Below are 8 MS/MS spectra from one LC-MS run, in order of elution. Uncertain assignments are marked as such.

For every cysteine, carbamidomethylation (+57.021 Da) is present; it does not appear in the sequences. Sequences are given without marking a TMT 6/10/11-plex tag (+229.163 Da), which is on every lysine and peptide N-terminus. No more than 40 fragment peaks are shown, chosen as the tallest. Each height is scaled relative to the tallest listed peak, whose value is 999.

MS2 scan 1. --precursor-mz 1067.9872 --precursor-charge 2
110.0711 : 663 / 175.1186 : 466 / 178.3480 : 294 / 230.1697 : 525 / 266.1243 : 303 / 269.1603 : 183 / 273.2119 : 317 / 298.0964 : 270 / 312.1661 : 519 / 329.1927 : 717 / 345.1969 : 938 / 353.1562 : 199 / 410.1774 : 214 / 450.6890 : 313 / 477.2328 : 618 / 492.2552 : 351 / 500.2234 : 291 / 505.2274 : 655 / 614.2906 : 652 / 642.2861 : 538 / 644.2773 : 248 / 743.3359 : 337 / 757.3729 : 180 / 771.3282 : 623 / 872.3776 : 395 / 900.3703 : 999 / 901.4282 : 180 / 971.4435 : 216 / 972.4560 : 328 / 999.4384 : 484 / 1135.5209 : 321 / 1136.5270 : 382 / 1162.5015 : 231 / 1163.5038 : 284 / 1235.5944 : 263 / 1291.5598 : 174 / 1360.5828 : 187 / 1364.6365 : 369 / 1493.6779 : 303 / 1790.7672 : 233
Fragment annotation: 110.0711 is Imm-H | 175.1186 is y1+ | 230.1697 is whole tag | 266.1243 is int HQ | 298.0964 is int CH | 312.1661 is y3-NH3+ | 329.1927 is y3+ | 345.1969 is b1+ | 353.1562 is int SHQ | 410.1774 is int GSHQ | 477.2328 is a2+ | 492.2552 is y4+ | 505.2274 is b2+ | 614.2906 is a3+ | 642.2861 is b3+ | 743.3359 is a4+ | 757.3729 is y6+ | 771.3282 is b4+ | 872.3776 is a5+ | 900.3703 is b5+ | 901.4282 is y8+ | 971.4435 is a6+ | 972.4560 is y9+ | 999.4384 is b6+ | 1135.5209 is y10+ | 1136.5270 is y10+ iso1 | 1162.5015 is b7+ | 1163.5038 is b7+ iso1
Proposed sequence: DCHEEVYAGSHQYPGR at M+1 (99%)

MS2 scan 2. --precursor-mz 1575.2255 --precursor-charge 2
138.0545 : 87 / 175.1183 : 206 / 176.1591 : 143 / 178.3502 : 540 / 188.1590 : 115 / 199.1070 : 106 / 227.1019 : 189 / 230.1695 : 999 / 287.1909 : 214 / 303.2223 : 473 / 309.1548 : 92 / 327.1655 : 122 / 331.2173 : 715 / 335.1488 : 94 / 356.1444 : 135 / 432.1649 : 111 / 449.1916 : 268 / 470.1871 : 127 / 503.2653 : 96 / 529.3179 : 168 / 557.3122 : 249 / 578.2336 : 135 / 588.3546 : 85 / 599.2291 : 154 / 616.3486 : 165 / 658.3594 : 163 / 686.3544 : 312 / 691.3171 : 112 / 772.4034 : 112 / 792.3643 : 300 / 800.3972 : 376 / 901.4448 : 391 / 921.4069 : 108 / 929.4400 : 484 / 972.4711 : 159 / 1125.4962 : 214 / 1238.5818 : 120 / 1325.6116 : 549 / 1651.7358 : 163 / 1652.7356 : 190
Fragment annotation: 175.1183 is y1+ | 199.1070 is int PT | 227.1019 is int PE | 230.1695 is whole tag | 303.2223 is a1+ | 309.1548 is int PTQ-H2O | 327.1655 is int PTQ | 331.2173 is b1+ | 335.1488 is y2+ | 356.1444 is int PEE | 432.1649 is y3-NH3+ | 449.1916 is y3+ | 470.1871 is int PEEN | 529.3179 is a3+ | 557.3122 is b3+ | 578.2336 is y4+ | 599.2291 is int PEENE | 658.3594 is a4+ | 686.3544 is b4+ | 691.3171 is y5+ | 772.4034 is a5+ | 792.3643 is y6+ | 800.3972 is b5+ | 901.4448 is a6+ | 921.4069 is y7+ | 929.4400 is b6+ | 1125.4962 is y9+ | 1238.5818 is y10+ | 1325.6116 is y11+ | 1651.7358 is y15+ | 1652.7356 is y15+ iso1
Proposed sequence: TPEENEPTQLEGGPDSLGFETLENCR at M+1 (85%); else TPEENEPTQ(deam)LEGGPDSLGFETLENCR (15%)
Either deamidation, or the instrument picked a heavier isotope.

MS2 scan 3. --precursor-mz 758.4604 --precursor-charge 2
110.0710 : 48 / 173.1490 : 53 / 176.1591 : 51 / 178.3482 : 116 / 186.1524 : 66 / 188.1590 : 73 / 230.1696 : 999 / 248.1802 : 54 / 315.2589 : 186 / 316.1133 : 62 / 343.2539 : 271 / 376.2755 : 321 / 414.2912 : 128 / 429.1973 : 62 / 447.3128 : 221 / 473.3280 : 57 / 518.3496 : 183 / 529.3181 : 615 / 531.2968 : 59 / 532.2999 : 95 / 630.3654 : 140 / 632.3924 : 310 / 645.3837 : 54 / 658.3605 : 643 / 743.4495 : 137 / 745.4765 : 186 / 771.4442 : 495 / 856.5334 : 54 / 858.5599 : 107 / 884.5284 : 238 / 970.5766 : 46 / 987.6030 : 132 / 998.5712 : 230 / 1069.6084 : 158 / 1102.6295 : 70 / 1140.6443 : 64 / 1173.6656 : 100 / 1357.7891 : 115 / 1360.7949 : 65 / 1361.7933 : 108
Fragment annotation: 230.1696 is whole tag | 315.2589 is a1+ | 316.1133 is int ADE | 343.2539 is b1+ | 376.2755 is y1+ | 414.2912 is b2+ | 429.1973 is int ADEL | 447.3128 is y2+ | 518.3496 is y3+ | 529.3181 is b3+ | 630.3654 is a4+ | 632.3924 is y4+ | 658.3605 is b4+ | 743.4495 is a5+ | 745.4765 is y5+ | 771.4442 is b5+ | 856.5334 is a6+ | 858.5599 is y6+ | 884.5284 is b6+ | 970.5766 is y7-NH3+ | 987.6030 is y7+ | 998.5712 is b7+ | 1069.6084 is b8+ | 1102.6295 is y8+ | 1140.6443 is b9+ | 1173.6656 is y9+
Proposed sequence: LADELINAAK (99%)

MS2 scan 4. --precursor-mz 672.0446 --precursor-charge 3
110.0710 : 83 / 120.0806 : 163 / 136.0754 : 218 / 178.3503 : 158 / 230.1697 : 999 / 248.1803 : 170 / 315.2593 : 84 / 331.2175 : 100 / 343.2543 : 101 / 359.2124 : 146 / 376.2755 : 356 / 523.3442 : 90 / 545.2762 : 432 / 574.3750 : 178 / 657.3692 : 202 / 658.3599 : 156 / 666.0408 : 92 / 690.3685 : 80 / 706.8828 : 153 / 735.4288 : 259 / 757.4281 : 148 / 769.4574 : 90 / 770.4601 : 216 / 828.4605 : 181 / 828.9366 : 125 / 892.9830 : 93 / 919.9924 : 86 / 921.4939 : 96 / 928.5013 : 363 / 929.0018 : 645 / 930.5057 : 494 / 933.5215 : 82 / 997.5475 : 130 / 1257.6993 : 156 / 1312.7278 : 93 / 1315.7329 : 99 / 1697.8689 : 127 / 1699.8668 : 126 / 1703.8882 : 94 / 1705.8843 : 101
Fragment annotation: no assignments
Proposed sequence: unassigned

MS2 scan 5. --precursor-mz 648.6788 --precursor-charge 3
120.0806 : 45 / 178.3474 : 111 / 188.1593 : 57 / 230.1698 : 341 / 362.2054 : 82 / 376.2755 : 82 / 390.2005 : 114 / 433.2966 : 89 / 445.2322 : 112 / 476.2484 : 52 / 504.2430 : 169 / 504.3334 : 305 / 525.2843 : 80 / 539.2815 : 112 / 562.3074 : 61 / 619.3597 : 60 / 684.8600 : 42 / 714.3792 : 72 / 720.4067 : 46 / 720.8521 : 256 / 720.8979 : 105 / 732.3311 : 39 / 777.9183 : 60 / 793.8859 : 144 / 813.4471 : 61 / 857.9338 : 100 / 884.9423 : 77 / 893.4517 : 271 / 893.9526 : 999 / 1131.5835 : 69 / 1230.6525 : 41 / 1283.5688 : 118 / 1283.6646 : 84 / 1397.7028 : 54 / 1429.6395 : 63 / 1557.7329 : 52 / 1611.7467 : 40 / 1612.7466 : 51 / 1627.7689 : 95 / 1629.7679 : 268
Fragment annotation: 120.0806 is Imm-F | 230.1698 is whole tag | 362.2054 is a1+ | 376.2755 is y1+ | 390.2005 is b1+ | 433.2966 is y2+ | 476.2484 is a2+ | 504.2430 is b2+ | 504.3334 is y3+ | 619.3597 is y4+ | 714.3792 is b4+ | 720.4067 is y5+ | 720.8979 is y11++ | 777.9183 is y12++ | 813.4471 is b5+ | 1131.5835 is y8+ | 1230.6525 is y9+
Proposed sequence: CNPLVLEFTDAGK + a sodium ion in place of a proton (+21.982 Da) (site open) (90%)

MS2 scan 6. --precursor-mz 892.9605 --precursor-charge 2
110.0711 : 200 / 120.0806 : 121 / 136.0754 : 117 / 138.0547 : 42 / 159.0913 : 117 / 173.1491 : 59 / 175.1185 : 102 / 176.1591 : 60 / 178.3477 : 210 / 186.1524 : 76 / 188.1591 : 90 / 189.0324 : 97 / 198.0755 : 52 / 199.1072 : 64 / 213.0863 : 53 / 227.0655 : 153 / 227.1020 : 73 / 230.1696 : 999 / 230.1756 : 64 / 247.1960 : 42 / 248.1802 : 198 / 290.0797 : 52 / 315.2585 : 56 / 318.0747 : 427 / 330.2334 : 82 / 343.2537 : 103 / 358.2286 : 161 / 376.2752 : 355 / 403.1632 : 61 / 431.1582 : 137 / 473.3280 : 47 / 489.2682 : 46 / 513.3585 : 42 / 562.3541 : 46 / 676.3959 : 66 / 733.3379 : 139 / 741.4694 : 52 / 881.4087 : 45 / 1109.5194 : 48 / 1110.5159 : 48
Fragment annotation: 120.0806 is Imm-F | 159.0913 is Imm-W | 230.1696 is whole tag | 330.2334 is a1+ | 358.2286 is b1+ | 376.2752 is y1+ | 489.2682 is b2+ | 562.3541 is y2+ | 676.3959 is y3+ | 733.3379 is b4+
Proposed sequence: QMEDFLDNWK at M+1 (99%)

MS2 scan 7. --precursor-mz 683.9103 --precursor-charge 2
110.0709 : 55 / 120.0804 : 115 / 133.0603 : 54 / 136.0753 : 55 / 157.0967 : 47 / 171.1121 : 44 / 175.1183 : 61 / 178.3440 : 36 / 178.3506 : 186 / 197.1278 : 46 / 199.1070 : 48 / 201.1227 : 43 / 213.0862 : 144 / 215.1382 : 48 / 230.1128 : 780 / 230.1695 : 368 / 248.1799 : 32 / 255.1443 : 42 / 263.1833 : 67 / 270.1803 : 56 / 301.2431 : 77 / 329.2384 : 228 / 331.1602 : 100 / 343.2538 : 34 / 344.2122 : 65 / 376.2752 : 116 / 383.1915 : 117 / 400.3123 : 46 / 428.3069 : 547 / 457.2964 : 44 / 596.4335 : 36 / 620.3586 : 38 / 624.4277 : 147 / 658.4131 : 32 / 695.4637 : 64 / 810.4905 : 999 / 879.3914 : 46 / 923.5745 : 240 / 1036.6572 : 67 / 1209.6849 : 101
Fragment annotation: 133.0603 is y1+ | 171.1121 is int VA | 197.1278 is int VP | 199.1070 is int TP | 213.0862 is y2-NH3+ | 215.1382 is int IT | 230.1128 is y2+ | 230.1695 is whole tag | 301.2431 is a1+ | 329.2384 is b1+ | 331.1602 is y3+ | 383.1915 is int PVAD | 400.3123 is a2+ | 428.3069 is b2+ | 596.4335 is a4+ | 624.4277 is b4+ | 695.4637 is b5+ | 810.4905 is b6+ | 923.5745 is b7+ | 1036.6572 is b8+
Proposed sequence: VVPVADIITPN (99%)

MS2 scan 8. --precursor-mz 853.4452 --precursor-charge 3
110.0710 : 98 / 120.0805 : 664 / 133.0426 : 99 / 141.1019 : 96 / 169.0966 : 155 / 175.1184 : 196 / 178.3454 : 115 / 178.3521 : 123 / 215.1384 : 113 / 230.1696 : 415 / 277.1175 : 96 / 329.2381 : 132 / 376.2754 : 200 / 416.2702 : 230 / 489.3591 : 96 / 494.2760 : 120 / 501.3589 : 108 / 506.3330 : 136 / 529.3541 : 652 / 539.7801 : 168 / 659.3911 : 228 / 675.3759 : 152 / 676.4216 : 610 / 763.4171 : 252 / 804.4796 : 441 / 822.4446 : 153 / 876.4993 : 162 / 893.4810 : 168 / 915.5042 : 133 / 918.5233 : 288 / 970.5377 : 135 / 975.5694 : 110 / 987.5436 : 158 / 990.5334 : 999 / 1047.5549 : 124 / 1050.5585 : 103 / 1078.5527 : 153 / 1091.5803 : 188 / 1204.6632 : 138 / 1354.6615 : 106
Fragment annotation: 120.0805 is Imm-F | 133.0426 is Imm-C(cam) | 141.1019 is int PA-CO | 169.0966 is int PA | 175.1184 is y1+ | 215.1384 is int LT | 230.1696 is whole tag | 277.1175 is int FE | 329.2381 is b1+ | 416.2702 is b2+ | 501.3589 is a3+ | 529.3541 is b3+ | 675.3759 is y6+ | 676.4216 is b4+ | 804.4796 is b5+ | 822.4446 is y7+ | 893.4810 is y8+ | 918.5233 is b6+ | 990.5334 is y9+ | 1050.5585 is a7+ | 1078.5527 is b7+ | 1091.5803 is y10+ | 1204.6632 is y11+ | 1354.6615 is b9+
Proposed sequence: VSLFQNCFELTPAFSQLTAR (99%)

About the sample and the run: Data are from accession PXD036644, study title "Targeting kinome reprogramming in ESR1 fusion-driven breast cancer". The study's record names Homo sapiens and Mus musculus. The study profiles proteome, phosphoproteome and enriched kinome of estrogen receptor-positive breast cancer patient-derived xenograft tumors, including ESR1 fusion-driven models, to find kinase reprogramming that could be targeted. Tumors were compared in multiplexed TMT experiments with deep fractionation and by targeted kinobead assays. Conditions of this sample: material: patient-derived xenograft tumor; clinical group: ER-positive breast cancer; fraction: 05. Digestion protease: trypsin. Acquired on LTQ Orbitrap with HCD.